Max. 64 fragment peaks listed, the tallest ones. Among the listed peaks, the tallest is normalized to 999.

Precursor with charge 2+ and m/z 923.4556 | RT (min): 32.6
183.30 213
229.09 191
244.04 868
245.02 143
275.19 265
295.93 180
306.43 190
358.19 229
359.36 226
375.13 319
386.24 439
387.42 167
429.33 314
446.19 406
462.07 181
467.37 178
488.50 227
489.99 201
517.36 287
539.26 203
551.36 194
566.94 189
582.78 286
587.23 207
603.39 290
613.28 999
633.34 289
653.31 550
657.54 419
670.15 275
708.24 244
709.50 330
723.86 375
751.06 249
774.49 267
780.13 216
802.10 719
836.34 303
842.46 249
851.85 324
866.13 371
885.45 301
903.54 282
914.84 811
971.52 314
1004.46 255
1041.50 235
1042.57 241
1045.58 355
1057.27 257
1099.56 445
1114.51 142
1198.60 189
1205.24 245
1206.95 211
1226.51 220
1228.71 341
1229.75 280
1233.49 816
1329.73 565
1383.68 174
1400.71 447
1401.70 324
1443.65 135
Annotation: y5 = 613.28; b2 = 244.04; b11 = 1233.49; prec-H2O²⁺ = 914.84; y14²⁺ = 802.10; y11 = 1329.73; y12 = 1400.71; y9 = 1099.56; b4 = 446.19; y15²⁺ = 866.13; y10 = 1228.71; y12 iso1 = 1401.70; b3 = 375.13; y8 = 971.52; y10 iso1 = 1229.75; y2 = 275.19; b9 = 1004.46; y7 = 842.46; b3-NH3 = 358.19; b10²⁺ = 566.94; y12-NH3 = 1383.68; b10-H2O = 1114.51; b13 = 1443.65
Peptide: DQMAATEQEKTPLQQK - confident, 99%
Precursor mass error: +1.5 ppm
Bonds covered: 13 of 15
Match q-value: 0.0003
Neutral mass: 1844.897 Da
Order not fixed by the main ion series: P12-L13, Q15-K16

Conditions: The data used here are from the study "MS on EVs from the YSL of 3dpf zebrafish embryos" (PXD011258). Species sampled: Danio rerio. Sample conditions: material: extracellular vesicles. The protease here was trypsin. The instrument was LTQ Orbitrap, and the fragmentation method was HCD. MS2 resolution: low (0.5 m/z tolerance).